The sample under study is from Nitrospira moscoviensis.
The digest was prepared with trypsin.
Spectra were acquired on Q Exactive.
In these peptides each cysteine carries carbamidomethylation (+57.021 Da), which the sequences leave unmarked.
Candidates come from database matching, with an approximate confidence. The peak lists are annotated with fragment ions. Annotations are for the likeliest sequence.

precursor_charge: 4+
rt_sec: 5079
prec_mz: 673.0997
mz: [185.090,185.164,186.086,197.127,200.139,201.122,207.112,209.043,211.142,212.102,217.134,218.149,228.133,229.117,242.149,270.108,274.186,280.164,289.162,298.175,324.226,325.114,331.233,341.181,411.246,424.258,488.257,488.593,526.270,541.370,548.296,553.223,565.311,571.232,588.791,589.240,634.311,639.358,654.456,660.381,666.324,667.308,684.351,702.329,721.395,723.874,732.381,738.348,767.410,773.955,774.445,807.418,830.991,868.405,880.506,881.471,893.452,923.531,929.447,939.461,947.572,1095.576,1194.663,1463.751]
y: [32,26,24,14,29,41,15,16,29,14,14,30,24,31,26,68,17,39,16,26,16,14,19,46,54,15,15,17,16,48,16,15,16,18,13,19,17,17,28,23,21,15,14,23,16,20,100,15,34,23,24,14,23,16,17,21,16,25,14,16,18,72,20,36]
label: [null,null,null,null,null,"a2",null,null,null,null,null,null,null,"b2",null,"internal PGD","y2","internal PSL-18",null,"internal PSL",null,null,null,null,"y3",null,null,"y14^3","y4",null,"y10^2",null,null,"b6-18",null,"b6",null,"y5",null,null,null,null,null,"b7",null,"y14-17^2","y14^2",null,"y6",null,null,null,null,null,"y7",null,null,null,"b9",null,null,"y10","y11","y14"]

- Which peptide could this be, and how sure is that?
  VEN[Deamidated]GSTIQVPSLPGDVGGTIQLDHVR
Match probability: 0.95

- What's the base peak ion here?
  Peak m/z 732.381 -> y14^2: the last 14 residues (PGDVGGTIQLDHVR), charge 2+.

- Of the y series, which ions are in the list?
  y2, y3, y4, y5, y6, y7, y10, y11 and y14.

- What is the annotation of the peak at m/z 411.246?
  The peak at m/z 411.246 belongs to y3, i.e. the last 3 residues (HVR), charge 1+.

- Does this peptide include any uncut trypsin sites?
  No missed cleavages.